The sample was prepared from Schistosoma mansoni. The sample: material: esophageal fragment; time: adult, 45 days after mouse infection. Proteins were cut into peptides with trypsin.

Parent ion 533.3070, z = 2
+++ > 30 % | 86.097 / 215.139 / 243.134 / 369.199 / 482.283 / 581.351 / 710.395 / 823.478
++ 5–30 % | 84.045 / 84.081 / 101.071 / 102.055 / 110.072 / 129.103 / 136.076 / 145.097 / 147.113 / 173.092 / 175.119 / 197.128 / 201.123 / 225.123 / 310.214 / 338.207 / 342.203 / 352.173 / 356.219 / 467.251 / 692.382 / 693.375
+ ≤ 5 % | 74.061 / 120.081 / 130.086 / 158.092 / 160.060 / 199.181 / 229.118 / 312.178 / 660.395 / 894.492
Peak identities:
175.12 → y(1)
312.18 → y(2)
369.20 → y(3)
482.28 → y(4)
581.35 → y(5)
710.40 → y(6)
823.48 → y(7)
243.13 → b(2)
356.22 → b(3)
158.09 → y(1)-NH3
352.17 → y(3)-NH3
692.38 → y(6)-H2O
693.38 → y(6)-NH3
225.12 → b(2)-H2O
338.21 → b(3)-H2O
467.25 → b(4)-H2O
102.06 → a(1)
215.14 → a(2)
201.12 → int. EV-CO
229.12 → int. EV
342.20 → int. IEV
84.05 → immonium E-H2O
86.10 → immonium L/I
110.07 → immonium H
Rank 1: ELIEVIGHR [firm, 99%]
PTMs: none
Elemental formula: C47H80N14O14
Precursor error: +1.5 ppm
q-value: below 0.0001
Protein match: Annexin (G4VI63)
Position in protein: 205-213
Neutral mass: 1064.599 Da